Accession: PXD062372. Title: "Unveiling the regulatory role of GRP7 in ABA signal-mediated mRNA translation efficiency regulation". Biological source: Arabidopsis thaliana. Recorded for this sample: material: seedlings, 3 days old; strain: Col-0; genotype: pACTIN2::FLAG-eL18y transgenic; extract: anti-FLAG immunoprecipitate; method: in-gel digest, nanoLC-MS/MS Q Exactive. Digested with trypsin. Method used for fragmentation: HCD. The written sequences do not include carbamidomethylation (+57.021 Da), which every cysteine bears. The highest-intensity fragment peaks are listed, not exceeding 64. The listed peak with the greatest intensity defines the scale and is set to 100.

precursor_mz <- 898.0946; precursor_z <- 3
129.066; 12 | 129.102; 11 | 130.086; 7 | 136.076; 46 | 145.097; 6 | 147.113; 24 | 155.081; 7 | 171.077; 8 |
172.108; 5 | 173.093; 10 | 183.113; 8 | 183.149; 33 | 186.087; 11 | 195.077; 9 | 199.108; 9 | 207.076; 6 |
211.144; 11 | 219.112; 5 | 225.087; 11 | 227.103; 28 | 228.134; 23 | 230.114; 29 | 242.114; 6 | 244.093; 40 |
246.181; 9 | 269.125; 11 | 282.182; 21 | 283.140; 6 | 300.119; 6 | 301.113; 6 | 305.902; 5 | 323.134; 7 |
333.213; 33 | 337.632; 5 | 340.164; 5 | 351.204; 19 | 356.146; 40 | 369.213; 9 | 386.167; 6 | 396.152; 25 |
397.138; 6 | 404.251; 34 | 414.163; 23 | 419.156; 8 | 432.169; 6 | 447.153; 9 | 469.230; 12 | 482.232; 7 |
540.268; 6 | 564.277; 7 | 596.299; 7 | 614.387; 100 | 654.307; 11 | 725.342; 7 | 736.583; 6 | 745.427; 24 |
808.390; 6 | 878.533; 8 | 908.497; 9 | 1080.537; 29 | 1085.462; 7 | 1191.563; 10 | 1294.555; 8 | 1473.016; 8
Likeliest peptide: AGDSTPEELANATQVQGDYMPIASVK, probability 0.90
PTMs: none | Chemical formula: C114H182N30O43S | Bonds covered: 11 of 25 | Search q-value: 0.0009 | Taxon: Arabidopsis thaliana | Observed mass: 2691.262 Da | Order not fixed by the main ion series: A1-G2, S4-T5, P6-Q16, G17-D18, P21-I22
Explained peaks:
129.066; 12 "b2" | 129.102; 11 "y1-H2O" | 130.086; 7 "y1-NH3" | 136.076; 46 "imm Y" | 145.097; 6 "internal AT-CO" | 147.113; 24 "y1" | 155.081; 7 "internal AT-H2O" | 171.077; 8 "n/a" |
172.108; 5 "n/a" | 173.093; 10 "internal AT" | 183.113; 8 "n/a" | 183.149; 33 "internal PI-CO" | 186.087; 11 "internal AN" | 195.077; 9 "n/a" | 199.108; 9 "internal TP" | 207.076; 6 "n/a" |
211.144; 11 "internal PI" | 219.112; 5 "n/a" | 225.087; 11 "n/a" | 227.103; 28 "internal PE" | 228.134; 23 "internal QV" | 230.114; 29 "internal TQ" | 242.114; 6 "n/a" | 244.093; 40 "b3" |
246.181; 9 "y2" | 269.125; 11 "n/a" | 282.182; 21 "internal PIA" | 283.140; 6 "n/a" | 300.119; 6 "n/a" | 301.113; 6 "internal QGD" | 305.902; 5 "n/a" | 323.134; 7 "n/a" |
333.213; 33 "y3" | 337.632; 5 "n/a" | 340.164; 5 "n/a" | 351.204; 19 "n/a" | 356.146; 40 "internal PEE" | 369.213; 9 "internal PIAS" | 386.167; 6 "n/a" | 396.152; 25 "n/a" |
397.138; 6 "n/a" | 404.251; 34 "y4" | 414.163; 23 "b5-H2O" | 419.156; 8 "n/a" | 432.169; 6 "b5" | 447.153; 9 "n/a" | 469.230; 12 "internal PEEL" | 482.232; 7 "n/a" |
540.268; 6 "internal PEELA" | 564.277; 7 "n/a" | 596.299; 7 "n/a" | 614.387; 100 "y6" | 654.307; 11 "internal PEELAN" | 725.342; 7 "n/a" | 736.583; 6 "n/a" | 745.427; 24 "y7" |
808.390; 6 "n/a" | 878.533; 8 "n/a" | 908.497; 9 "y8" | 1080.537; 29 "y10" | 1085.462; 7 "n/a" | 1191.563; 10 "y11-NH3" | 1294.555; 8 "n/a" | 1473.016; 8 "n/a"